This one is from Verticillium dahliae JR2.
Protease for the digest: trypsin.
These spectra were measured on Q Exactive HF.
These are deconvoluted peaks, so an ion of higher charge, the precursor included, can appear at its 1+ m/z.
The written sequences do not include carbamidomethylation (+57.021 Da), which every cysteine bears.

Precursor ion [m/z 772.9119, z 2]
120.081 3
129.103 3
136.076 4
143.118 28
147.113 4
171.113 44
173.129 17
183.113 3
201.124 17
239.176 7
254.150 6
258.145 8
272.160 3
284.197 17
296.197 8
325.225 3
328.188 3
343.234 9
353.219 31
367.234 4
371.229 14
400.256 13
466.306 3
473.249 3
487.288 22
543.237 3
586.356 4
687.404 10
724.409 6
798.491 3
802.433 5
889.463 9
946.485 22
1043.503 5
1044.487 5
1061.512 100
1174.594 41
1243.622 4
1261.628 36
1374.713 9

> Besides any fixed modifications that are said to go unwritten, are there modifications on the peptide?
Yes, the following: deamidation on N6.

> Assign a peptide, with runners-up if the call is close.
{"AVLSLN[Deamidated]GSDTVSGPVK": 0.99}

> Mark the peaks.
129.103 [y1-H2O] | 143.118 [a2] | 147.113 [y1] | 171.113 [b2] | 173.129 [internal LS-CO] | 183.113 [internal LS-H2O] | 201.124 [internal LS] | 254.150 [internal GPV] | 284.197 [b3] | 325.225 [y3-H2O] | 343.234 [y3] | 353.219 [b4-H2O] | 371.229 [b4] | 400.256 [y4] | 466.306 [b5-H2O] | 487.288 [y5] | 586.356 [y6] | 687.404 [y7] | 802.433 [y8] | 889.463 [y9] | 946.485 [y10] | 1043.503 [y11-H2O] | 1044.487 [y11-NH3] | 1061.512 [y11] | 1174.594 [y12] | 1243.622 [y13-H2O] | 1261.628 [y13] | 1374.713 [y14]

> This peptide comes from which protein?
PEP phosphonomutase (VDGE_09342, A0A444RJX1), residues 34 to 49; it is shared, with other genes numbering 1.

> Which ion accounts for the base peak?
The peak at m/z 1061.512 comes from y11, that is, the last 11 residues (NGSDTVSGPVK), charge 1+.

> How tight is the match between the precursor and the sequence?
From the calculated m/z, 772.9120, an error of -0.1 ppm follows.